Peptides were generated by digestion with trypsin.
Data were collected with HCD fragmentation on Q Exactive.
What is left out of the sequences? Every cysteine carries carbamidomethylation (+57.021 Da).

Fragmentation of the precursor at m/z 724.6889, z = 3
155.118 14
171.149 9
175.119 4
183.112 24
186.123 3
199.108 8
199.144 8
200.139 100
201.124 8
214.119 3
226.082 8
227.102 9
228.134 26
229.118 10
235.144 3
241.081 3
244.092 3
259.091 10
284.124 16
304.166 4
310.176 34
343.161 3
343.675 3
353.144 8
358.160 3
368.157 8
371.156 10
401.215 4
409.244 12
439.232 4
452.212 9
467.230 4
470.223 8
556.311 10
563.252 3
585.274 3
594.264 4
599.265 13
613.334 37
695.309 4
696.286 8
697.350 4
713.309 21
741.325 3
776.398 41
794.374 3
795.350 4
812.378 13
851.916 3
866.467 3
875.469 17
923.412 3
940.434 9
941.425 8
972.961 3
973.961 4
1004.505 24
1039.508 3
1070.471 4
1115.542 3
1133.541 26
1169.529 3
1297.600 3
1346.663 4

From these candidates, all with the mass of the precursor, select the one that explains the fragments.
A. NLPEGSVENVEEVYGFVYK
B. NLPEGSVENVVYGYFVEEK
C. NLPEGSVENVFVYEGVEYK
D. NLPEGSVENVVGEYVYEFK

NLPEGSVENVEEVYGFVYK, choice A. The number of matched b and y ions is 15 for A, 7 for B, 8 for C and 7 for D.

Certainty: 0.99
Assigned peaks: 200.139 a2; 776.398 y6; 613.334 y5; 310.176 y2; 228.134 b2; 1133.541 y9; 1004.505 y8; 875.469 y7; 284.124 int. PEG; 599.265 int. PEGSVE; 409.244 y3; 556.311 y4; 259.091 int. EE; 229.118 int. VE; 371.156 int. PEGS; 940.434 b9; 227.102 int. PE; 199.108 int. PE-CO; 470.223 int. PEGSV; 226.082 int. EN-H2O; 368.157 int. YGF; 201.124 int. VE-CO; 304.166 int. GFV; 467.230 int. VYGF; 697.350 b7; 1346.663 y11; 186.123 int. NV-CO; 358.160 int. VEE; 343.161 int. VEN; 1115.542 y9-H2O; 1039.508 b10; 214.119 int. NV; 972.961 y17 2+; 244.092 int. EN; 923.412 b9-NH3; 241.081 int. EE-H2O; 1297.600 b12